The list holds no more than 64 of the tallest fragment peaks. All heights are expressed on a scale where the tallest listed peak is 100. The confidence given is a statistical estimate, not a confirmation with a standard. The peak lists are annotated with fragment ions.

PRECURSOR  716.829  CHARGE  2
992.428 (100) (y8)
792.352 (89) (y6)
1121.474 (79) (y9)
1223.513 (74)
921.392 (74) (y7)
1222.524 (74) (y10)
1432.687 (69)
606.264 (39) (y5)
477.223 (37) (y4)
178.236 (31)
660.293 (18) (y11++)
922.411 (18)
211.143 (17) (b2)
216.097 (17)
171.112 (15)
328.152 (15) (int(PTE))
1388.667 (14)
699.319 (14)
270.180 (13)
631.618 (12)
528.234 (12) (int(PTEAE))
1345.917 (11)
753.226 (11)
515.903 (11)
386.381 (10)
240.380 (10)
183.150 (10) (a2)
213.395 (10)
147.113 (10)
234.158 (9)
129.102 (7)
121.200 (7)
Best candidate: LPTEAEWEAAC[Carbamidomethyl]R - confident, 99%
Calculated mass: 1431.6453 Da
Explained intensity: 60%
Backbone bonds with an ion: 8 of 11
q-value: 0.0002
Precursor neutral mass: 1431.643 Da

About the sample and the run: Organisms in this study: Spodoptera frugiperda and Trichoplusia ni. The sample: strain: High Five; material: cells; extract: tryptic peptides, high pH reversed-phase prefractionated; method: MaxQuant Andromeda peak list, HCD FTMS. Proteins were proteolysed with trypsin. Where isotope peaks gave a fragment's charge, it was converted to its singly charged m/z.